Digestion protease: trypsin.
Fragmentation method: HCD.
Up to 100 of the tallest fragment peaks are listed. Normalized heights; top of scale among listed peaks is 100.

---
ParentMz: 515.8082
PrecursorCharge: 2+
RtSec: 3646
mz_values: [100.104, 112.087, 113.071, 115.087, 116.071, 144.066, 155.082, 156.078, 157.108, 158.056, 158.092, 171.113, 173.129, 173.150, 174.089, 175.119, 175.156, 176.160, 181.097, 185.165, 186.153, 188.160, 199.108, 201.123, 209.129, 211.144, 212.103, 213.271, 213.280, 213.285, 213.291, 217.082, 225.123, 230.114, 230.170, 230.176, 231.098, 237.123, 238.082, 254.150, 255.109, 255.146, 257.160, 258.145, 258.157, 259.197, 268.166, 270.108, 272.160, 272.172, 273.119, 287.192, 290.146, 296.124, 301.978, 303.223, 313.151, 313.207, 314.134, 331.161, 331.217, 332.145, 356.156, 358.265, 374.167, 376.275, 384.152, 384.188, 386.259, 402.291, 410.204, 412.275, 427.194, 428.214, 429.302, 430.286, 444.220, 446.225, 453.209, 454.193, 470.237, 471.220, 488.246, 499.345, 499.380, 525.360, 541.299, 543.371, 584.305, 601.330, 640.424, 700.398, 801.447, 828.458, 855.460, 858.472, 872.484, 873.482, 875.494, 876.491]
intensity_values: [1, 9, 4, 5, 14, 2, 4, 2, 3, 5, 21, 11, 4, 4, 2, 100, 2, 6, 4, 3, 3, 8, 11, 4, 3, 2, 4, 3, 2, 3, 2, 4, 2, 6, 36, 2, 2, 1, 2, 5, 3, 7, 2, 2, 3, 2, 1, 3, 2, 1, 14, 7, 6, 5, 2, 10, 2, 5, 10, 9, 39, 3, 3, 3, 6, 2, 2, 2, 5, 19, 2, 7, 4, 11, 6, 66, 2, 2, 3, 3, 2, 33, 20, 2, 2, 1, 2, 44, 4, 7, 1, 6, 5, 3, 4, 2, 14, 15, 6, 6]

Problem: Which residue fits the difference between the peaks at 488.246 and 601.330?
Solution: For a gap of 113.084, the match is leucine or isoleucine (L/I), with residue mass 113.084.

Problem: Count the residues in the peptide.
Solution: 7 residues.

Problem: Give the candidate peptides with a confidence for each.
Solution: {"(tmt)-TVLPTDR": "99%"}

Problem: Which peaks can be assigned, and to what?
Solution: 112.087 [Imm-R-NH3] | 157.108 [y1-H2O] | 158.092 [y1-NH3] | 171.113 [internal PT-CO] | 175.119 [y1] | 181.097 [internal PT-H2O] | 199.108 [internal PT] | 211.144 [internal LP] | 217.082 [internal TD] | 230.170 [cleaved tag] | 273.119 [y2-NH3] | 290.146 [y2] | 296.124 [internal PTD-H2O] | 303.223 [a1] | 314.134 [internal PTD] | 331.217 [b1] | 374.167 [y3-NH3] | 402.291 [a2] | 412.275 [b2-H2O] | 430.286 [b2] | 470.237 [y4-H2O] | 471.220 [y4-NH3] | 488.246 [y4] | 525.360 [b3-H2O] | 543.371 [b3] | 584.305 [y5-NH3] | 601.330 [y5] | 640.424 [b4] | 700.398 [y6]

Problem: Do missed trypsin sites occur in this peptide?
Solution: There are none.

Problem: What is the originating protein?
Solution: Protein claret segregational (ncd, P20480), residues 20 to 26.

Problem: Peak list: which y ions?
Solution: y1, y2, y4, y5 and y6.

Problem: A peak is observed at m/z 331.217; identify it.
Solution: The ion observed at m/z 331.217 is b1. It represents the first residue (T), charge 1+.